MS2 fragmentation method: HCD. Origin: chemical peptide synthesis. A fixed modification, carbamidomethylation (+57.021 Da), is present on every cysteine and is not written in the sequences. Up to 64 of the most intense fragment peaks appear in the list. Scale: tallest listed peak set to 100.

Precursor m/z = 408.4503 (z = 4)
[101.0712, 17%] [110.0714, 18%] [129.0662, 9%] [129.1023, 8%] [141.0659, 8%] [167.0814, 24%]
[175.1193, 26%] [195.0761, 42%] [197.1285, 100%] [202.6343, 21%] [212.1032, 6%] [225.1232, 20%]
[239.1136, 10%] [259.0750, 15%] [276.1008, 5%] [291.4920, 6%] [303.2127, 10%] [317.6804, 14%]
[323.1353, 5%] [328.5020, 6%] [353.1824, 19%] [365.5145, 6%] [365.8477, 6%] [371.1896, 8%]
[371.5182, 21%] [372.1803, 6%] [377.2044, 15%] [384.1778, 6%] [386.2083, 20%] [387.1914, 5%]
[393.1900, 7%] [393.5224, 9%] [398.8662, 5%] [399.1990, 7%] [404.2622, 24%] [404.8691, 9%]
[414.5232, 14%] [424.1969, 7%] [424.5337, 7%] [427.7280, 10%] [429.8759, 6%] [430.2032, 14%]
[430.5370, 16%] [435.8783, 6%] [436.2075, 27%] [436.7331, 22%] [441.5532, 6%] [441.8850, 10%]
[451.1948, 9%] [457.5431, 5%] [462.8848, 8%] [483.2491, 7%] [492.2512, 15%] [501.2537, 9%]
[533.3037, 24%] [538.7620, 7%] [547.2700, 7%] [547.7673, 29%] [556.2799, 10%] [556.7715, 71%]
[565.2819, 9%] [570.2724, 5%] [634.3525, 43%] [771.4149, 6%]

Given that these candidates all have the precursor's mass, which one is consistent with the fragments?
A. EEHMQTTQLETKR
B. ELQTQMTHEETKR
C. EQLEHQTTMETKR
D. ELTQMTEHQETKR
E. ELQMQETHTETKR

ELQMQETHTETKR (E).

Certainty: near certain, 99%
Annotation: 175.1193 y1, 303.2127 y2, 404.2622 y3, 202.6343 y3++, 533.3037 y4, 634.3525 y5, 317.6804 y5++, 771.4149 y6, 386.2083 y6++, 436.7331 y7++, 291.4920 y7+++, 501.2537 y8++, 565.2819 y9++, 371.1896 b3, 377.2044 y6-H2O++, 427.7280 y7-H2O++, 492.2512 y8-H2O++, 556.2799 y9-H2O++, 556.7715 y9-NH3++, 225.1232 b2-H2O, 353.1824 b3-H2O, 239.1136 internal-TH, 101.0712 immonium Q, 110.0714 immonium H